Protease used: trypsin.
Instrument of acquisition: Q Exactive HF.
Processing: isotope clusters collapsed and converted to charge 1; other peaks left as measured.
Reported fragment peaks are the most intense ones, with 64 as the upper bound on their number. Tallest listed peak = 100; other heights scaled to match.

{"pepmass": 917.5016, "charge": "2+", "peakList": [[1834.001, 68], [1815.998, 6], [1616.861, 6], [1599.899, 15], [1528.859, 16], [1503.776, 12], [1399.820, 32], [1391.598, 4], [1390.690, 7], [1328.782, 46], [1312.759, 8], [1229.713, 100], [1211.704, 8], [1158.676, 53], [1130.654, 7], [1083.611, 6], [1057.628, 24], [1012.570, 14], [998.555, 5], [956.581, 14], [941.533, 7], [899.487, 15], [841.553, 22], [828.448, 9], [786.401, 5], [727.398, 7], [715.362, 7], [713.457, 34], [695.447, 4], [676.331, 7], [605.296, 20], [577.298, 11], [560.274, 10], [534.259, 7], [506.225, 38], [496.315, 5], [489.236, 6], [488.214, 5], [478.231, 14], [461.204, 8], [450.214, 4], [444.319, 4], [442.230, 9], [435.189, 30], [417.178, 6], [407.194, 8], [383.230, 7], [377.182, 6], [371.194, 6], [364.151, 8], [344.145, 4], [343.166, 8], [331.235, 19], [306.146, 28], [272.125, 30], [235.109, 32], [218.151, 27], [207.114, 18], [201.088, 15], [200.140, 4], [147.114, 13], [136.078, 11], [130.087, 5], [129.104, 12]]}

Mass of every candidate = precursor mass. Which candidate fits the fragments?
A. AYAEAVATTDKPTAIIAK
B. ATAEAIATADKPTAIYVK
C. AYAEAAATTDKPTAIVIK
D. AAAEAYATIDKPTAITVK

The peptide is AYAEAVATTDKPTAIIAK (A). The counts of b and y ions that match are 23 for A, 1 for B, 9 for C and 2 for D.

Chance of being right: 99%
Matched peaks: y_1 147.114; y_2 218.151; y_3 331.235; y_4 444.319; y_7 713.457; y_8 841.553; y_9 956.581; y_10 1057.628; y_11 1158.676; y_12 1229.713; y_13 1328.782; y_14 1399.820; y_15 1528.859; y_16 1599.899; b_2 235.109; b_3 306.146; b_4 435.189; b_5 506.225; b_6 605.296; b_7 676.331; b_14 1390.690; b_15 1503.776; b_16 1616.861; y_1-NH3 130.087; y_2-H2O 200.140; y_7-H2O 695.447; y_12-H2O 1211.704; b_4-H2O 417.178; b_5-H2O 488.214; a_2 207.114; a_4 407.194; a_5 478.231; a_6 577.298; parent 1834.001; internal-AE 201.088; internal-AEA 272.125; internal-YAE 364.151; internal-AEAV 371.194; internal-PTAI 383.230; internal-TDKP 442.230; internal-PTAII 496.315; imm. Y 136.078